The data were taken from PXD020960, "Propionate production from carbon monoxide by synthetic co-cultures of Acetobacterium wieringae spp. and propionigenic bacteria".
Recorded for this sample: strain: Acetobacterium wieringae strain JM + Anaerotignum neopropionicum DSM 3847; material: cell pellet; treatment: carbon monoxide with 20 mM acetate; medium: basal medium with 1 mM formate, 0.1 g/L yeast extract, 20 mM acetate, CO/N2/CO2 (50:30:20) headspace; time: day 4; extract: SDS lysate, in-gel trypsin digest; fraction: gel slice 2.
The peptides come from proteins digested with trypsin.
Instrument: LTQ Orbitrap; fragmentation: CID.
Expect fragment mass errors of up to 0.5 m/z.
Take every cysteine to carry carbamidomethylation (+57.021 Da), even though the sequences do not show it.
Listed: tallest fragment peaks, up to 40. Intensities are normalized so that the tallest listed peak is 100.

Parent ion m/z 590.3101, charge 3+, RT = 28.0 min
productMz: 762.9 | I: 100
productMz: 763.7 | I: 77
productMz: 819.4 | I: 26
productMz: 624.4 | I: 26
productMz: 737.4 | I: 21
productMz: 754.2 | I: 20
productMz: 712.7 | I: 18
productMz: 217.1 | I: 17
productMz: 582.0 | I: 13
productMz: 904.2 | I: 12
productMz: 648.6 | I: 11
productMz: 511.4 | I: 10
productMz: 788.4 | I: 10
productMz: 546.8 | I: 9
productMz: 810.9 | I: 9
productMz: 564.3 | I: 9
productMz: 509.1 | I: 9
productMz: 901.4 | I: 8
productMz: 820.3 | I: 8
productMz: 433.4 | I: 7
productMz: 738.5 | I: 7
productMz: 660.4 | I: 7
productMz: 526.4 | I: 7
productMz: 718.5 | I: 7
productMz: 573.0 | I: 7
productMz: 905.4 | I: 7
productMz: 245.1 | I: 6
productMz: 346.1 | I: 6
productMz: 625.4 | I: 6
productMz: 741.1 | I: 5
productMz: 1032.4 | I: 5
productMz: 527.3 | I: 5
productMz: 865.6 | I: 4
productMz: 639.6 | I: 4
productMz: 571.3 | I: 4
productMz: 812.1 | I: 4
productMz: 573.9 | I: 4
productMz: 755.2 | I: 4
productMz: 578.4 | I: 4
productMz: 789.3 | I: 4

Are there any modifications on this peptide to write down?
No, none.

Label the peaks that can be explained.
- a2+, 217.1
- b2+, 245.1
- b3+, 346.1
- y7++, 433.4
- y13+++, 509.1
- y4+, 511.4
- y9++, 526.4
- y14+++, 546.8
- b10-H2O++, 564.3
- b5-H2O+, 571.3
- y10-H2O++, 582.0
- y5+, 624.4
- y5+ isotope, 625.4
- y11++, 648.6
- y12++, 712.7
- b6+, 718.5
- y6+, 737.4
- y6+ isotope, 738.5
- y13-H2O++, 754.2
- y13++, 762.9
- y14-H2O++ or y14-NH3++, 810.9
- b14++, 812.1
- y14++, 819.4
- y7+, 865.6
- b8+, 904.2
- b8+ isotope, 905.4
- b9+, 1032.4

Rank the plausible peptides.
MITKDEADKIINSYK
Conf.: 0.99

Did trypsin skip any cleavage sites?
2: after K4 and K9.